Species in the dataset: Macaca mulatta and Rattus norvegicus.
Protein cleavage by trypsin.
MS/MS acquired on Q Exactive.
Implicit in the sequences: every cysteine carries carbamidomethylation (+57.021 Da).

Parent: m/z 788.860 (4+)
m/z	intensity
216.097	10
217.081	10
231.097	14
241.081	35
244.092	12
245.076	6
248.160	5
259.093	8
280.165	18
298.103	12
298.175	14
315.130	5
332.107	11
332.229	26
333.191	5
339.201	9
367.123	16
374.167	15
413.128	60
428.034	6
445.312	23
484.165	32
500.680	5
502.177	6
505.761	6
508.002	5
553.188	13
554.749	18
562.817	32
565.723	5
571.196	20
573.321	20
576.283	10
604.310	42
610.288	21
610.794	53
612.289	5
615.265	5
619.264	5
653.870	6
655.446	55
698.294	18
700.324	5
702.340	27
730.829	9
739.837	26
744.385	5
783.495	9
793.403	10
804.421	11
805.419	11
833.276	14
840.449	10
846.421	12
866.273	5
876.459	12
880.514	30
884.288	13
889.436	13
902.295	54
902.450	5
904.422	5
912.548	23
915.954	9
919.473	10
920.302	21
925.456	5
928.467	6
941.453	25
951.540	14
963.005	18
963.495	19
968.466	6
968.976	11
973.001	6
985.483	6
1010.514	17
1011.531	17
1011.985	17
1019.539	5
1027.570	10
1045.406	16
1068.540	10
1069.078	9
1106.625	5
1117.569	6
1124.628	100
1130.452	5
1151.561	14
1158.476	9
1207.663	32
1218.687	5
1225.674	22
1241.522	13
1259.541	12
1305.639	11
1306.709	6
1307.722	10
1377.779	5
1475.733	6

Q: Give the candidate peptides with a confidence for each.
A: EEGDASEDSPLSSASSQAVT[+79.9663]PDEQPILGKK
Chance of being right: 95%

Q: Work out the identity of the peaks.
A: internal SQ at 216.10; internal SE at 217.08; a2 at 231.10; b2-H2O at 241.08; internal GDA at 244.09; internal ED at 245.08; b2 at 259.09; internal SPL-H2O at 280.17; b3-H2O at 298.10; internal SPL at 298.18; internal SED at 332.11; y3 at 332.23; internal QPI at 339.20; internal ASSQ at 374.17; b4-H2O at 413.13; y4 at 445.31; b5-H2O at 484.17; b5 at 502.18; y10++ at 562.82; b6-H2O at 571.20; y12-H3PO4++ at 653.87; y6 at 655.45; y7 at 783.50; y14-H2O++ at 793.40; b8 at 833.28; y16-H3PO4++ at 840.45; y16++ at 889.44; b9-H2O at 902.30; y8 at 912.55; y17-H2O++ at 915.95; y18-H3PO4++ at 919.47; b9 at 920.30; y19-H3PO4++ at 963.01; y18++ at 968.47; y18++ M+1 at 968.98; y19++ at 1011.99; y20-H3PO4++ at 1019.54; y9 at 1027.57; y20++ at 1068.54; y10-H2O at 1106.63; y10 at 1124.63; b11 at 1130.45; y22-H2O++ at 1151.56; y11-H3PO4 at 1207.66; y11 at 1305.64; y13-H3PO4 at 1377.78; y13 at 1475.73